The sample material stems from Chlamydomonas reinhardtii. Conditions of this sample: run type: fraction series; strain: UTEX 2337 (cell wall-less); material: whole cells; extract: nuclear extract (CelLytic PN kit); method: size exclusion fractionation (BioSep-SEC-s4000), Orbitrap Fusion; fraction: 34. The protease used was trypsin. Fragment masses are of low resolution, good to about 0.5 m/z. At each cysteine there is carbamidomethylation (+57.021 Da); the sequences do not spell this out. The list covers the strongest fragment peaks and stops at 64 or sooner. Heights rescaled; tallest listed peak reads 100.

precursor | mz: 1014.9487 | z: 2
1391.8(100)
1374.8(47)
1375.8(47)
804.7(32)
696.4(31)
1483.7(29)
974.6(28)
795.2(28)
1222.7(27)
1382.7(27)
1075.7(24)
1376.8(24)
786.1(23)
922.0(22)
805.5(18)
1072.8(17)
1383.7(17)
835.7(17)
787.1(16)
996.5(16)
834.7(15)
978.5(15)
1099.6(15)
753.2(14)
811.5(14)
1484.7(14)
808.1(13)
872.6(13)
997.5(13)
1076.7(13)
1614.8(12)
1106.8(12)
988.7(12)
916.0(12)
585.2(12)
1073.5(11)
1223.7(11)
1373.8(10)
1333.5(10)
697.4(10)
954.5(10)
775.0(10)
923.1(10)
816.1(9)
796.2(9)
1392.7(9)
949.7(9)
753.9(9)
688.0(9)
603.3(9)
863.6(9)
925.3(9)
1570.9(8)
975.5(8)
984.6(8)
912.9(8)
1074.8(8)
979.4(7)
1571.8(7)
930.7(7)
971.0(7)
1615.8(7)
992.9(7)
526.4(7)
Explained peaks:
526.4  y4+
696.4  y6+
697.4  y6+ isotope
808.1  y13++
811.5  y7+
872.6  y14++
912.9  y15-H2O++
922.0  y15++
954.5  b8+
974.6  y8+
975.5  y8+ isotope
1075.7  y9+
1076.7  y9+ isotope
1222.7  y10+
1223.7  y10+ isotope
1333.5  b11+
1382.7  y11+
1383.7  y11+ isotope
1483.7  y12+
1484.7  y12+ isotope
1614.8  y13+
1615.8  y13+ isotope
Putative peptide: ADVEMTCFTYDGIEHIK 0.99
PTMs: only the fixed ones | Chemical formula: C88H133N21O30S2 | Precursor error: -6.9 ppm | Protein match: S1 motif domain-containing protein (CHLRE_12g490000v5, A0A2K3D261) | Residues: 198-214